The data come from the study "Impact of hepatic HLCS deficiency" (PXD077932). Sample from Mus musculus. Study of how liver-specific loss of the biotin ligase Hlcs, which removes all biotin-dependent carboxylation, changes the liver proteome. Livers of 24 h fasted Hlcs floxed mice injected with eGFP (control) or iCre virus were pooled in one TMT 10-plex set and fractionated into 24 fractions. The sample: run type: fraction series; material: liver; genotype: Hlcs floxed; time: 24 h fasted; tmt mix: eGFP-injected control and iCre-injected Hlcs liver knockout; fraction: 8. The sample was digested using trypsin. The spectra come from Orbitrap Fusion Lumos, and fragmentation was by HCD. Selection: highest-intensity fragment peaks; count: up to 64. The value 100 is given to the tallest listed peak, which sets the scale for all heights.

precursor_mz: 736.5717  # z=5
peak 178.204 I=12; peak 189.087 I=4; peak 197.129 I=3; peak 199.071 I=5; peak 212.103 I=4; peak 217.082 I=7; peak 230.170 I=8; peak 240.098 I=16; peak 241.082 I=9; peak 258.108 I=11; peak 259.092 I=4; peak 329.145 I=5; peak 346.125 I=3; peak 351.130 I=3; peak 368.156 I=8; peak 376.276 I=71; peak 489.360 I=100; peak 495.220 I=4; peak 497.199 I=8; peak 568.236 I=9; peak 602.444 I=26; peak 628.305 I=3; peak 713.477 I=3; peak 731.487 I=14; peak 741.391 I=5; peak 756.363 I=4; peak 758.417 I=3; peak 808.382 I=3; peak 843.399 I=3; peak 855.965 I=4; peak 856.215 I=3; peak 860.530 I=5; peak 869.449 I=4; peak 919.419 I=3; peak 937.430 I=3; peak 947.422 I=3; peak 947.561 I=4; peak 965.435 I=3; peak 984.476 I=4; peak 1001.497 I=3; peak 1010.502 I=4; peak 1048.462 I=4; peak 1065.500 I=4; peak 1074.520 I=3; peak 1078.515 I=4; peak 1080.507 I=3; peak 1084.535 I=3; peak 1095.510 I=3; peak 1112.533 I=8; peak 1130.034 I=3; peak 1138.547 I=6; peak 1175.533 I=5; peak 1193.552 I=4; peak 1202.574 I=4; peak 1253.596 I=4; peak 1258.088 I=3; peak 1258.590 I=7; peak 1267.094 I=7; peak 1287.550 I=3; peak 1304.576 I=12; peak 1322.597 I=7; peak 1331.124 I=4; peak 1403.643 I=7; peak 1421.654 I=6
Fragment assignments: [(189.087, "int. SE-28"), (199.071, "int. SE-18"), (217.082, "int. SE"), (230.170, "cleaved tag"), (240.098, "b2-18"), (241.082, "b2-17"), (258.108, "b2"), (259.092, "int. EE"), (329.145, "int. QEA"), (346.125, "int. SEE"), (368.156, "b3-18"), (376.276, "y1"), (489.360, "y2"), (495.220, "int. EHID"), (497.199, "b4-18"), (568.236, "b5-18"), (602.444, "y3"), (713.477, "y4-18"), (731.487, "y4"), (860.530, "y5"), (947.422, "b8-18"), (947.561, "y6"), (965.435, "b8"), (1078.515, "b9"), (1175.533, "b10-18"), (1193.552, "b10"), (1202.574, "b20^2+"), (1258.088, "b21-18^2+"), (1258.590, "b21-17^2+"), (1267.094, "b21^2+"), (1304.576, "b11-18"), (1322.597, "b11"), (1331.124, "b22^2+"), (1403.643, "b12-18"), (1421.654, "b12")]
Sequence: EQQEAIEHIDEVQNEIDRLNEQASEEILK[TMT6plex], 0.99
Mods: a TMT 6/10/11-plex tag on K29 | Precursor mass error: -0.1 ppm | Explained intensity: 78% | Bond coverage: 15 of 28 | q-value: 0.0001 | Measured neutral mass: 3677.822 Da